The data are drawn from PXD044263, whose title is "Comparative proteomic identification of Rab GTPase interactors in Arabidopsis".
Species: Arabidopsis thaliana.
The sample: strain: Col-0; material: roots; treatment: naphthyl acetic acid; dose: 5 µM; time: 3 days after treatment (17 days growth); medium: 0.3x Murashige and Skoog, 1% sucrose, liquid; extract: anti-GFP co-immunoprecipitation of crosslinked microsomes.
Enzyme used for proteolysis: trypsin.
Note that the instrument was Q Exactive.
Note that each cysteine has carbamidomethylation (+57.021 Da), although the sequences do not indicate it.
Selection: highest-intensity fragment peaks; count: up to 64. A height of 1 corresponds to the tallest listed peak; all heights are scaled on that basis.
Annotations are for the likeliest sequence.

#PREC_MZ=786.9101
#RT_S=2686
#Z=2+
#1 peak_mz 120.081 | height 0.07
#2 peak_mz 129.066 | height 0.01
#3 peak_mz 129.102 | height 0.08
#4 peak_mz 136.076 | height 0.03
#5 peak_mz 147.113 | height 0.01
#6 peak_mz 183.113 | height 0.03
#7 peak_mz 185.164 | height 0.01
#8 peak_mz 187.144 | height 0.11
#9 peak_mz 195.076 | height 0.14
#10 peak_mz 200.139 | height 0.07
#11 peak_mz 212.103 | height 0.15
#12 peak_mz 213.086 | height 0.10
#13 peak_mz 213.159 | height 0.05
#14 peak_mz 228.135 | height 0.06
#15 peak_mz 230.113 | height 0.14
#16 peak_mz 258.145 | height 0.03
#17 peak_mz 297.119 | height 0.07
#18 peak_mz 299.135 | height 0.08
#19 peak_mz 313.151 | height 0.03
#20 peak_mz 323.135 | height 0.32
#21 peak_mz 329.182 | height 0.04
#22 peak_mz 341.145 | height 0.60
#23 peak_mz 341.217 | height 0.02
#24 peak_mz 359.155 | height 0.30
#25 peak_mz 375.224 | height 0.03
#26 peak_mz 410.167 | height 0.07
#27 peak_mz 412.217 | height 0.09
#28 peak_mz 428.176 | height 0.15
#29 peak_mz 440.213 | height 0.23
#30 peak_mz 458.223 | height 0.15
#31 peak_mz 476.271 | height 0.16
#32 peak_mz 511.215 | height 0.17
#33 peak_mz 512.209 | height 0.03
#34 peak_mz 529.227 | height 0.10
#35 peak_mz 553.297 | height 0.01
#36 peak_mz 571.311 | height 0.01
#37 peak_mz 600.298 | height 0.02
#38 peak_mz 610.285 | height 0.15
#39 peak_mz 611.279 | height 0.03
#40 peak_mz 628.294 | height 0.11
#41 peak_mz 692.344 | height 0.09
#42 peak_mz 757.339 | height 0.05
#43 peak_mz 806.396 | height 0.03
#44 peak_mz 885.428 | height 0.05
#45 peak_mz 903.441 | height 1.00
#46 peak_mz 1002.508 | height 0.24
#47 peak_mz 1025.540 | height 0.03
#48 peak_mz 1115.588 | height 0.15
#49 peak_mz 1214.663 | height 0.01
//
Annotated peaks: 129.102 is y1-H2O | 147.113 is y1 | 185.164 is int VL-CO | 200.139 is int QV-CO | 212.103 is int PN | 213.086 is b2-H2O | 213.159 is int VL | 228.135 is int QV | 230.113 is int TQ | 258.145 is y2-H2O | 299.135 is int PNS | 329.182 is int TQV | 341.145 is b3-H2O | 341.217 is int QVL | 359.155 is b3 | 375.224 is y3 | 428.176 is int PNSE | 440.213 is b4-H2O | 458.223 is b4 | 476.271 is y4 | 529.227 is int PNSET | 553.297 is b5-H2O | 571.311 is b5 | 628.294 is int PNSETV | 692.344 is y6 | 806.396 is y7 | 885.428 is y8-H2O | 903.441 is y8 | 1002.508 is y9 | 1115.588 is y10 | 1214.663 is y11
Interpretation: ETQVLVPNSETVEK [99%]
Mods: none
Elemental formula: C67H113N17O26
Error: +0.9 ppm
Bonds covered: 9 of 13
Neutral mass: 1571.806 Da